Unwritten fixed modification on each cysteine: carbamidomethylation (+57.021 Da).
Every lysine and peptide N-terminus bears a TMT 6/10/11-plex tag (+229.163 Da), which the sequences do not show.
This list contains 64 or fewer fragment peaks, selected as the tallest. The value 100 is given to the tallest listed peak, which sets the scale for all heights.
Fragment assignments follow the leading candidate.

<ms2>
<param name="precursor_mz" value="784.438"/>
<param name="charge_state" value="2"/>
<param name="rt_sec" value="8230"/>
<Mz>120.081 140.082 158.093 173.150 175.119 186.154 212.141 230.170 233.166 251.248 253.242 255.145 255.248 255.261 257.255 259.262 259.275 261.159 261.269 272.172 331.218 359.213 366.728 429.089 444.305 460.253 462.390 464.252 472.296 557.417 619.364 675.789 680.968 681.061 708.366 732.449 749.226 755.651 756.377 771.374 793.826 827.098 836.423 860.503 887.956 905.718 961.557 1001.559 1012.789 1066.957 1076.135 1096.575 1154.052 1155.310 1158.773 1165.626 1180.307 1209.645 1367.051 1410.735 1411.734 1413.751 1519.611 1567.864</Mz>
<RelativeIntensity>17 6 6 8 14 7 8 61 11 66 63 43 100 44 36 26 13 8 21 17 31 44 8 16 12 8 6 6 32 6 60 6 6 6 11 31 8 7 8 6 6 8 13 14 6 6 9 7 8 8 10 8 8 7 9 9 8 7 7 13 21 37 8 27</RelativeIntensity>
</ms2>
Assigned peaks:
  175.119 y1 +R
  272.172 y2 +P
  460.253 y4 +ST
  708.366 y6 +TF
  836.423 y7 +Q
  1096.575 y9 +FI
  359.213 b1 +E
  472.296 b2 +L
  619.364 b3 +F
  732.449 b4 +I
  860.503 b5 +Q
  961.557 b6 +T
  158.093 y1-NH3
  255.145 y2-NH3
  331.218 a1
  444.305 a2
  1567.864 p
  120.081 immonium F
  230.170 intact tag
ID: ELFIQTFSTPR
Confidence: very high
Also possible: -
PTMs: only the fixed ones
Calculated monoisotopic mass: 1566.8609 Da
Protein's organism: Cyprinodon variegatus
Precursor neutral mass: 1566.861 Da

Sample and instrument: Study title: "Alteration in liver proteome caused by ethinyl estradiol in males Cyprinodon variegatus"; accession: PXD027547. Sampled organism(s): Cyprinodon variegatus. Cleavage enzyme: trypsin. Measured on LTQ Orbitrap Elite.